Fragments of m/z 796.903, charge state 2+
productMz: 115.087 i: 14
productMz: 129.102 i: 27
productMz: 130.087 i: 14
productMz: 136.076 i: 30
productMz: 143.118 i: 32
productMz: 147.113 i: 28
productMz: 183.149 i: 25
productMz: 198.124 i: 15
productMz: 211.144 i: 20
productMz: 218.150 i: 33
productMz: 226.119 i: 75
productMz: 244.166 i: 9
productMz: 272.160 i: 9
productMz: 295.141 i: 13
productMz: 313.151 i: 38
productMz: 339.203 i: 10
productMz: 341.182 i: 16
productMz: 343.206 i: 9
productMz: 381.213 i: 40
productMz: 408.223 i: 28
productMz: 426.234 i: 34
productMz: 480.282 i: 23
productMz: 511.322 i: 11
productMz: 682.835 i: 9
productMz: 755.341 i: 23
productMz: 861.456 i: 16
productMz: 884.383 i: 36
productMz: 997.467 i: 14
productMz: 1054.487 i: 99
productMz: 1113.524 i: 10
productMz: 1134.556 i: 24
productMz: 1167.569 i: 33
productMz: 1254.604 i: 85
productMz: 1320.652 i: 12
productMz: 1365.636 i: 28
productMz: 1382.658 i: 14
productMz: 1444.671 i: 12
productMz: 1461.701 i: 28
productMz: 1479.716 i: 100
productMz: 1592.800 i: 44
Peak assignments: 147.113 (y1); 218.150 (y2); 381.213 (y3); 480.282 (y4); 755.341 (y6); 884.383 (y7); 997.467 (y8); 1054.487 (y9); 1167.569 (y10); 1254.604 (y11); 1382.658 (y12); 1479.716 (y13); 211.144 (b2); 339.203 (b3); 426.234 (b4); 1113.524 (b10); 129.102 (y1-H2O); 130.087 (y1-NH3); 1365.636 (y12-NH3); 682.835 (y12-H2O^2); 1461.701 (y13-H2O); 408.223 (b4-H2O); 183.149 (a2); 1592.800 (p); 198.124 (internal PQ-CO); 226.119 (internal PQ); 295.141 (internal PQS-H2O); 313.151 (internal PQS); 136.076 (Imm-Y)
Peptide candidates: {"IPQSLGLEC(+57.02)DVYAK": "99%"}
Modified residues: carbamidomethylation on C9
Formula: C70H113N17O23S
Explained intensity: 86%
Cleavages seen: 12 of 13
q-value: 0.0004
Species: Verticillium dahliae
Observed mass: 1591.791 Da
Order taken from the database: C9-D10

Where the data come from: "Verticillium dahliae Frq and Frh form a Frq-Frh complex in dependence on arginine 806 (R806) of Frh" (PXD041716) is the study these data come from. The sample comes from Verticillium dahliae JR2. Experimental condition: strain: JR2; material: mycelium; medium: simulated xylem medium; time: 2 days; extract: GFP pull-down eluate. The proteins underwent trypsin digestion. Analysis was carried out on Q Exactive HF. Fragment m/z values are singly charged equivalents where a charge could be assigned, and as recorded otherwise.